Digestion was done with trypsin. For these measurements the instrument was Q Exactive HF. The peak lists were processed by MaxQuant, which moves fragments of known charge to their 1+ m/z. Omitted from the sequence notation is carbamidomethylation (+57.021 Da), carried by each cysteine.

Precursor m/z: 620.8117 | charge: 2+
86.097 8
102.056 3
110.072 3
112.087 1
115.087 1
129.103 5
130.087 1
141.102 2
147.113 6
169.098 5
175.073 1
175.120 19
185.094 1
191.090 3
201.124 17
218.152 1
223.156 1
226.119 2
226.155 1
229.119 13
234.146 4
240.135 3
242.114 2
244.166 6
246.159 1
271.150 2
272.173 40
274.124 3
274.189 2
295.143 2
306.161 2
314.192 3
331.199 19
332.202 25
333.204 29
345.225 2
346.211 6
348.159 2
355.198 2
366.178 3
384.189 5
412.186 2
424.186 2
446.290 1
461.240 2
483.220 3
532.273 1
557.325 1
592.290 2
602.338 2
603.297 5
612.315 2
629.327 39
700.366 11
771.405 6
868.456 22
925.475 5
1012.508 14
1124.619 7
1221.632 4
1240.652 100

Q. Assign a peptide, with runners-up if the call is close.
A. VESGPAAPADGAAK
Posterior probability: 99%

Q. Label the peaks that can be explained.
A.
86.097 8 ?
102.056 3 imm. E
110.072 3 ?
112.087 1 ?
115.087 1 ?
129.103 5 y1-H2O
130.087 1 y1-NH3
141.102 2 ?
147.113 6 y1
169.098 5 ?
175.073 1 ?
175.120 19 ?
185.094 1 ?
191.090 3 ?
201.124 17 a2
218.152 1 y2
223.156 1 ?
226.119 2 GPA internal
226.155 1 ?
229.119 13 b2
234.146 4 ?
240.135 3 PAA internal
242.114 2 SGP internal
244.166 6 ?
246.159 1 ?
271.150 2 ?
272.173 40 ?
274.124 3 ?
274.189 2 ?
295.143 2 ?
306.161 2 y7-H2O++
314.192 3 ?
331.199 19 ?
332.202 25 ?
333.204 29 ?
345.225 2 ?
346.211 6 y4
348.159 2 ?
355.198 2 ?
366.178 3 ?
384.189 5 ?
412.186 2 PADGA internal
424.186 2 ?
446.290 1 ?
461.240 2 y5
483.220 3 PADGAA internal
532.273 1 y6
557.325 1 ?
592.290 2 ?
602.338 2 ?
603.297 5 ?
612.315 2 ?
629.327 39 y7
700.366 11 y8
771.405 6 y9
868.456 22 y10
925.475 5 y11
1012.508 14 y12
1124.619 7 ?
1221.632 4 ?
1240.652 100 ?

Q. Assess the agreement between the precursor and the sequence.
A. Taking 620.8120 as the calculated m/z, the error equals -0.6 ppm.

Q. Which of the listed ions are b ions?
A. b2.

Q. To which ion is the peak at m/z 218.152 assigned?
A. For m/z 218.152, the assignment is y2: the last 2 residues (AK), charge 1+.